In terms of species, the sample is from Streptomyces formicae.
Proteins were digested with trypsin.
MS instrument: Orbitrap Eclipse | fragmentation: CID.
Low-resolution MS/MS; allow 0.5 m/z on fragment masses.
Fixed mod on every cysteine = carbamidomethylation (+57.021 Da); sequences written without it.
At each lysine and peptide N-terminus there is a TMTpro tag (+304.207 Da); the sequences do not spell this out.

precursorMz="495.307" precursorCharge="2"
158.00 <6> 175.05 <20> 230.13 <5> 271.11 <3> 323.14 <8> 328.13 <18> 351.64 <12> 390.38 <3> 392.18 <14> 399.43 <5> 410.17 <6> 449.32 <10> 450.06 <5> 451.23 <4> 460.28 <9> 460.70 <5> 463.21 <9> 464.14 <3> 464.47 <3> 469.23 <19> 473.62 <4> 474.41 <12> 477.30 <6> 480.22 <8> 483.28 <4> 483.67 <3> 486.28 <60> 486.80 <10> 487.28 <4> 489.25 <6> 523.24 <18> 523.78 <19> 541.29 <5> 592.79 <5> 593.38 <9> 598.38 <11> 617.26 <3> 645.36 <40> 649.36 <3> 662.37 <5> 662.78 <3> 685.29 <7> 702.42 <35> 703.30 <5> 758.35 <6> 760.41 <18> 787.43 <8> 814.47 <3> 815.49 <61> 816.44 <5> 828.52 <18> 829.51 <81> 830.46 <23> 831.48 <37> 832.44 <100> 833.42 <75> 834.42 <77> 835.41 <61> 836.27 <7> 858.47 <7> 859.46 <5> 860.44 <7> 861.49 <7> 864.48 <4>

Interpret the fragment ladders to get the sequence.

For the precursor at m/z 495.307 in charge state 2+, the neutral mass is 988.599 Da.

y ladder as read from the C-terminus, with water plus a proton (19.018) as the base:
y1 175.05: +156.03 = R
y 541.29: +366.24 = unidentified residues
y 598.38: +57.09 = G
Beyond the last y ion, up to the whole peptide (MH+): 391.23 = S with the terminal +304.21

The b series goes from the N-terminus, and its starting value is a proton (1.007):
b1 392.18: +391.17 = S with the terminal +304.21
b2 449.32: +57.14 = G
b4 645.36: +196.04 = maybe P + V; order not shown
b5 702.42: +57.06 = G
b6 815.49: +113.07 = L/I
Step from the last b ion to MH+ less water: 156.11 = R

Putting the steps together: SG[196.04 Da]GLR. This is not a full sequence. Read L as L or I.

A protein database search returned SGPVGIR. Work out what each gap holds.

- PV: calculated 196.121, observed 196.04
Its calculated mass is 988.599 Da, and the precursor gives 988.599.

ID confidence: 98%
Interpreted peaks: 158.00 is y1-NH3; 175.05 is y1; 328.13 is y3-NH3; 392.18 is b1; 449.32 is b2; 486.28 is parent-H2O^2; 541.29 is y5; 598.38 is y6; 645.36 is b4; 702.42 is b5; 703.30 is b5 isotope; 815.49 is b6; 816.44 is b6 isotope